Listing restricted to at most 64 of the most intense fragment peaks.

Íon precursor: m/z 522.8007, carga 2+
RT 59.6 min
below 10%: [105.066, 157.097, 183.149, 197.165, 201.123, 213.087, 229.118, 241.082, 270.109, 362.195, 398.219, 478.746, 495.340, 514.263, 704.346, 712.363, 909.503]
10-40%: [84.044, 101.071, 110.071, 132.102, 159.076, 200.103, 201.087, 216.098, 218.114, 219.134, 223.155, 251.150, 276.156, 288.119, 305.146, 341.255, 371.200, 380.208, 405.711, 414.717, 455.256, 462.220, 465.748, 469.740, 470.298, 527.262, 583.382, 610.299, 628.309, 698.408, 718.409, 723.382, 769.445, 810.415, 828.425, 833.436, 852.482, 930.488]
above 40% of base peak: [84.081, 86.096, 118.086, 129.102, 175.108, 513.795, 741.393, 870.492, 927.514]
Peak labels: {"118.086": "y1 +V", "175.108": "y2 +G", "276.156": "y3 +T", "462.220": "y5 +DA", "704.346": "y7 +EL", "341.255": "b3 +KLV", "470.298": "b4 +E", "583.382": "b5 +L", "698.408": "b6 +D", "769.445": "b7 +A", "870.492": "b8 +T", "927.514": "b9 +G", "157.097": "y2-H2O", "852.482": "b8-H2O", "909.503": "b9-H2O", "455.256": "b9-H2O++", "513.795": "p-H2O++", "159.076": "internal TG", "201.123": "internal VE-CO", "229.118": "internal VE", "270.109": "internal DAT-H2O", "288.119": "internal DAT", "84.044": "imm. E-H2O", "84.081": "imm. K-NH3", "86.096": "imm. L/I"}
Peptide call: KLVELDATGV
How sure: 99%
Other candidates: n/a
Calculated mass: 1043.5863 Da
Precursor mass error: +0.5 ppm
Intensity explained: 49%
Organism: Homo sapiens
Order taken from the database: K1-V3
Likely also present: HLFETISQA (2+), giving y2 218.114, b2 251.150, y3 305.146, b3 398.219, b4 527.262, b5 628.309, b6 741.393, b7 828.425

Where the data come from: The sample analysed here came from Homo sapiens. The sample: run type: fraction series; strain: SK-N-MC expressing HLA-A*02:01; material: cells; health: Ewing sarcoma; treatment: interferon gamma; dose: 100 IU/mL; time: 24 h; extract: HLA class I peptides (bb7.2 immunoprecipitation); fraction: 9. The peptides under study were measured in the absence of a protease digestion step. Spectra from Orbitrap Fusion, fragmentation method HCD.